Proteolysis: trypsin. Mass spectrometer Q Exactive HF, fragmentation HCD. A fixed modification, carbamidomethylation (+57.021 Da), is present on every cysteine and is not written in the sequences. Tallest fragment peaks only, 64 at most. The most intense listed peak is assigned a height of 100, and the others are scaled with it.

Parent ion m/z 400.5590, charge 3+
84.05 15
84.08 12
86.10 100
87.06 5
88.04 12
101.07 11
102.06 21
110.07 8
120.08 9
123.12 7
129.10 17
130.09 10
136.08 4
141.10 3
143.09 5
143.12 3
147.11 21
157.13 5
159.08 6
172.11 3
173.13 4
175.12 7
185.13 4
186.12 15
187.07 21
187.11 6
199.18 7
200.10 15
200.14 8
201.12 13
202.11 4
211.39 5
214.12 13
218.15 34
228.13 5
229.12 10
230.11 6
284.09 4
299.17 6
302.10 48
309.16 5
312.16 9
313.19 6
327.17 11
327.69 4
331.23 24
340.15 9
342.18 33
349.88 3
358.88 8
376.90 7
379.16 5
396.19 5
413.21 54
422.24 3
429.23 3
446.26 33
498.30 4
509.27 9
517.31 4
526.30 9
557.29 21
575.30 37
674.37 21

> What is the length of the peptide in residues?
Length: 11 residues.

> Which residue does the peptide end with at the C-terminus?
Lysine (K).

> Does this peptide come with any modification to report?
Yes, it is modified: deamidation on N8.

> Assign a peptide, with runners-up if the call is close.
NVQALVEN(deam)LAK
Chance of being right: 99%
Could also be: none found

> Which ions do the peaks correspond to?
imm E-H2O (84.05), imm K-NH3 (84.08), imm L/I (86.10), a1 (87.06), imm Q (101.07), imm E (102.06), y1-H2O (129.10), y1-NH3 (130.09), y1 (147.11), internal-AL-CO (157.13), internal-QA-CO (172.11), internal-AL (185.13), a2 (186.12), internal-QA (200.10), y2-H2O (200.14), y2-NH3 (201.12), b2 (214.12), y2 (218.15), internal-VQ (228.13), internal-VE (229.12), internal-VQA (299.17), internal-QAL (313.19), y3 (331.23), b3 (342.18), b4-NH3 (396.19), b4 (413.21), y4-NH3 (429.23), y4 (446.26), a5 (498.30), b5-NH3 (509.27), b5 (526.30), y5-H2O (557.29), y5 (575.30), y6 (674.37)

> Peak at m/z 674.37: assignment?
Assignment for m/z 674.37: y6, i.e. the last 6 residues (VENLAK), charge 1+.

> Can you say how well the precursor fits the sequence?
m/z (calc) = 400.5592; error = -0.5 ppm.